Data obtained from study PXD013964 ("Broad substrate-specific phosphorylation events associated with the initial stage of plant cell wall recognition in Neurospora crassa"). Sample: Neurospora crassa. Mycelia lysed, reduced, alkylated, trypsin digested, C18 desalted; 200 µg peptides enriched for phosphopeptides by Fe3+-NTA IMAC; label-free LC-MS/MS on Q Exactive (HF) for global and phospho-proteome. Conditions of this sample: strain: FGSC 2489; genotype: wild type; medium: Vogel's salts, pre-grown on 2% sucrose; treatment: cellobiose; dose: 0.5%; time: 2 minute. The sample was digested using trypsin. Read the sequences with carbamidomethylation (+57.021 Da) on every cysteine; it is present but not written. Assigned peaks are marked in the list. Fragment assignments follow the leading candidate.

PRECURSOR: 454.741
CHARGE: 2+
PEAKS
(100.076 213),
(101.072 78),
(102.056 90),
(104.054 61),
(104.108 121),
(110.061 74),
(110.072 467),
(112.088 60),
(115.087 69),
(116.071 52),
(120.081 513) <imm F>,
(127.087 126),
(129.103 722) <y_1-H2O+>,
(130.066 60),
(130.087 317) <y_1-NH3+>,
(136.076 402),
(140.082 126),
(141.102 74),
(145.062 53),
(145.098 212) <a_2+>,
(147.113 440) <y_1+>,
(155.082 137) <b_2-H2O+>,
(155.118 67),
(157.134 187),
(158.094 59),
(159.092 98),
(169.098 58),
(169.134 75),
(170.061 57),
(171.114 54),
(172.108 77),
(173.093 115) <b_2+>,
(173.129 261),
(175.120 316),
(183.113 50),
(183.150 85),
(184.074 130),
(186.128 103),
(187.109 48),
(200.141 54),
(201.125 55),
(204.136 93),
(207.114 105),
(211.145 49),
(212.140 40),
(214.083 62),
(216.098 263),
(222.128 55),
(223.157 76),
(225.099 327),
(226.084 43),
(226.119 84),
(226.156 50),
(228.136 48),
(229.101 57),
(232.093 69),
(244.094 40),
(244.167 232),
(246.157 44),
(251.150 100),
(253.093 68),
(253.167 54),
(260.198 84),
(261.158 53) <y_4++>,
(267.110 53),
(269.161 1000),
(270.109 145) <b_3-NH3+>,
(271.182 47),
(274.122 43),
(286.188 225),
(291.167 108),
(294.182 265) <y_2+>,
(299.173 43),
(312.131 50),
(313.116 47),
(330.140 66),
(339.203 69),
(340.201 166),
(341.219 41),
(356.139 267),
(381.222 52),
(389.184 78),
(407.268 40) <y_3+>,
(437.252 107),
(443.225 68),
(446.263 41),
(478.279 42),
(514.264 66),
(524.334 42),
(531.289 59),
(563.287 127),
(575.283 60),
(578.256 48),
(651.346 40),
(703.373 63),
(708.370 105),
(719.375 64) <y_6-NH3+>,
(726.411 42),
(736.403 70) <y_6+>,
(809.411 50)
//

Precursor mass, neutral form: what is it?
The value is 907.467 Da, the product of (m/z − 1.00728) and 2.

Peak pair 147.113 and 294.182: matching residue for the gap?
Between the peaks lies a gap of 147.069, matching phenylalanine (F), for which the residue mass is 147.068.

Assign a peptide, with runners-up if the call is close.
ATNTNIFK
P(correct): 90%